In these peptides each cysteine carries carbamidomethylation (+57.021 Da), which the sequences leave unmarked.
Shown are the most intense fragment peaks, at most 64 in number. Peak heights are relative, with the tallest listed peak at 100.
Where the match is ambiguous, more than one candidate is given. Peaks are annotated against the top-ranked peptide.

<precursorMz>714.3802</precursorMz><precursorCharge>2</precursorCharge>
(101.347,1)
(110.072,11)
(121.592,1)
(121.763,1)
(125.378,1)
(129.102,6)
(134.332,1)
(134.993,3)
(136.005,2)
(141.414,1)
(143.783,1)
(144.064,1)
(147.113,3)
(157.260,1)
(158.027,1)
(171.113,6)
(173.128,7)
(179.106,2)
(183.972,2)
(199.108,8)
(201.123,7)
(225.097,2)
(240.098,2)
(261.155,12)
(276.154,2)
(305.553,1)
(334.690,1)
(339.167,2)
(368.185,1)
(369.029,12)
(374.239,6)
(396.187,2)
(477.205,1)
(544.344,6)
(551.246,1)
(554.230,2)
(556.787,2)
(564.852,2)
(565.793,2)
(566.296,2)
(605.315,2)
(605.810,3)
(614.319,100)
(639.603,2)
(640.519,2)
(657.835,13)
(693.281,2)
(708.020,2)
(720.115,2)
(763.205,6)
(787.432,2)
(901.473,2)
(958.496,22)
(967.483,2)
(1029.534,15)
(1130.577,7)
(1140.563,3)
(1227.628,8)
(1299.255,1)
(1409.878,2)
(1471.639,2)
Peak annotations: 129.102 (y1-H2O), 147.113 (y1), 171.113 (int. GL), 173.128 (a2), 199.108 (int. PT), 201.123 (b2), 261.155 (y2), 374.239 (y3), 544.344 (y5), 556.787 (y11-H2O++), 565.793 (y11++), 566.296 (y11++ isotope), 605.315 (y12-H2O++), 605.810 (y12-NH3++), 614.319 (y12++), 657.835 (y13++), 787.432 (y7), 901.473 (y8), 958.496 (y9), 1029.534 (y10), 1130.577 (y11), 1227.628 (y12)
Peptide: ISPTAGNQN[Deamidated]GLLNK 90%; alternatively ISPTAGNQ[Deamidated]NGLLNK 10%
Formula: C60H102N18O22; Theoretical neutral mass: 1426.7416 Da; From protein: Autism susceptibility gene 2 protein (AUTS2, Q8WXX7); Protein positions: 1197-1210; Measured neutral mass: 1426.746 Da; Residues whose order the peaks leave open: Q8-N9, G10-L11

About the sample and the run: Sampled organism(s): Homo sapiens. Recorded for this sample: strain: U2OS; material: cells; extract: SUMO-modified peptides enriched; method: Q Exactive HF, fractionated; fraction: fraction 1. The enzyme used for digestion was trypsin. The data were collected using HCD fragmentation.